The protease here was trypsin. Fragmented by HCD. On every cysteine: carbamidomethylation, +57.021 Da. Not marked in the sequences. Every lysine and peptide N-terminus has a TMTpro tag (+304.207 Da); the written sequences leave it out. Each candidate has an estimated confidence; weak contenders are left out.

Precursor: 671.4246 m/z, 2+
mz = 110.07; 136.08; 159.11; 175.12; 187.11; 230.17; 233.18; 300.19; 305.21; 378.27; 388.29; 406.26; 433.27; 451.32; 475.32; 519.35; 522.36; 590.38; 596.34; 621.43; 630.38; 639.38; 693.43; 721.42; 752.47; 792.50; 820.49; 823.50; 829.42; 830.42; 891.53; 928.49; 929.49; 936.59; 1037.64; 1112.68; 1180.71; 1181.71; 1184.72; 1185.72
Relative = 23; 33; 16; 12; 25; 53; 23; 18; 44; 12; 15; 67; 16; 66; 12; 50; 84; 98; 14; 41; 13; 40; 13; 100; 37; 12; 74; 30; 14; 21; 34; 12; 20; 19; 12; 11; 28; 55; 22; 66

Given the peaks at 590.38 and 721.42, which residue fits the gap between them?
The gap comes to 131.04. The residue that fits is methionine (M), residue mass 131.04.

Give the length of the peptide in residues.
It has 7 residues.

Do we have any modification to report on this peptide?
No, nothing to report.

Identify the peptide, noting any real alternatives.
#1 TLAMVAK: 99%

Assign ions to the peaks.
305.21: whole tag | 378.27: a1 | 406.26: b1 | 451.32: y1 | 519.35: b2 | 522.36: y2 | 590.38: b3 | 621.43: y3 | 693.43: a4 | 721.42: b4 | 752.47: y4 | 792.50: a5 | 820.49: b5 | 823.50: y5 | 891.53: b6 | 936.59: y6

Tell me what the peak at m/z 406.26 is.
m/z 406.26 is assigned as b1, that is, the first residue (T), charge 1+.

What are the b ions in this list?
b1, b2, b3, b4, b5 and b6.

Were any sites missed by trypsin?
None.